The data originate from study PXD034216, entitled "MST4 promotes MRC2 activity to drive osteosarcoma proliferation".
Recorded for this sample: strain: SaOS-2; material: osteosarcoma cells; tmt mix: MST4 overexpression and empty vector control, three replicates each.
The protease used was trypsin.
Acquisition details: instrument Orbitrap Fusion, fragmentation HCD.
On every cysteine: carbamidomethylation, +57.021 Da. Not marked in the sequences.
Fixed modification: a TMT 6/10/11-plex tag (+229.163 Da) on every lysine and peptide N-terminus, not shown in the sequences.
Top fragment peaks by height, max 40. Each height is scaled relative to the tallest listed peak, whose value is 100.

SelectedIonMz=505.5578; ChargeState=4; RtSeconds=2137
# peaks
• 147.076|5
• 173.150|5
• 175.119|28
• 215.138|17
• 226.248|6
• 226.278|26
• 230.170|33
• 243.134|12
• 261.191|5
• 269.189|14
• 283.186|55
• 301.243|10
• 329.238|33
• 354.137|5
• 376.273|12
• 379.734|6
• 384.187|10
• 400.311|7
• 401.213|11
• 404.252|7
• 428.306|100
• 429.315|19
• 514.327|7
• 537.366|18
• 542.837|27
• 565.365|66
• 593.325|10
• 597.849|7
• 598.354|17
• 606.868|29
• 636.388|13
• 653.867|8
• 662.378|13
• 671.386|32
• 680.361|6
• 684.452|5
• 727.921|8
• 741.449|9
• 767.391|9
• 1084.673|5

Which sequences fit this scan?
VVHIEQGGLVKPER
Match probability: 99%

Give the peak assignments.
y1 175.119; y3 401.213; y4++ 379.734; y7++ 514.327; y8 1084.673; y8++ 542.837; y9++ 606.868; y10++ 671.386; y11++ 727.921; b1 329.238; b2 428.306; b3 565.365; b3++ 283.186; b5++ 404.252; y3-NH3 384.187; y4-NH3 741.449; y9-NH3++ 598.354; y10-H2O++ 662.378; a1 301.243; a2 400.311; a3 537.366; internal-IE-CO 215.138; internal-IE 243.134; intact tag 230.170

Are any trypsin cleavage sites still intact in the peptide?
The peptide contains none.

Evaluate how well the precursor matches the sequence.
Error -1.1 ppm vs. calculated m/z 505.5583.

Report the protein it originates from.
Heat shock factor protein 1 (HSF1, Q00613), residues 81 to 94.

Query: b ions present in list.
b1, b2, b3 and b5.